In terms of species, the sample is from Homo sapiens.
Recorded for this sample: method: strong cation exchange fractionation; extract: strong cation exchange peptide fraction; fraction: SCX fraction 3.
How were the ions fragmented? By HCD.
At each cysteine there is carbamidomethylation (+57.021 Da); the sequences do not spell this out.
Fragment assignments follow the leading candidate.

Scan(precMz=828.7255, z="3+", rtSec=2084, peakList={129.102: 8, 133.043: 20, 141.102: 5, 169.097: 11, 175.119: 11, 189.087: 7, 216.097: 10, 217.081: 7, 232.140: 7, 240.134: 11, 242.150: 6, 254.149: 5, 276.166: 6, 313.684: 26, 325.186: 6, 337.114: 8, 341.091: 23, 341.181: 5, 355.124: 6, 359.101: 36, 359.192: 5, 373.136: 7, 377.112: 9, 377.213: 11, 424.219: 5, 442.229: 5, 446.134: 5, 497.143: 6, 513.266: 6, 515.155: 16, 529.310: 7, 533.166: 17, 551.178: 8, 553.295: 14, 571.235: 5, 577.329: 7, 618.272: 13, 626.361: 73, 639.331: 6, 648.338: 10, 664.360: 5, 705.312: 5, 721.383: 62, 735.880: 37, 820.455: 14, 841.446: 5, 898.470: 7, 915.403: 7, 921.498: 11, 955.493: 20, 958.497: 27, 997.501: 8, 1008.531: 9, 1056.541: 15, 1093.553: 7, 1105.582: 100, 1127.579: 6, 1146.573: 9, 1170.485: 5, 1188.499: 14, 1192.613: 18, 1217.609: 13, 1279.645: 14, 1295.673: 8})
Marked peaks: 1105.582 y11, 721.383 y7, 359.101 int. ESC-18, 133.043 C(cam) immonium, 1192.613 y12, 553.295 y11^2+, 820.455 y8, 1279.645 y13, 921.498 y9, 175.119 y1, 377.213 y3, 377.112 int. ESC, 1008.531 y10, 577.329 y5, 276.166 y2, 442.229 int. PSTVG, 664.360 y6
Interpretation: QQQKCRESCSSPSTVGSSLTTR, 99%
Mods: only the fixed ones | Chemical formula: C96H166N34O39S2 | Cleavages seen: 12 of 21 | Protein match: BRCA2-interacting transcriptional repressor EMSY (EMSY, Q7Z589) | Location: 1203-1224 | Taxon: Homo sapiens | Observed mass: 2483.155 Da | Residues whose order the peaks leave open: Q1-C9, S18-L19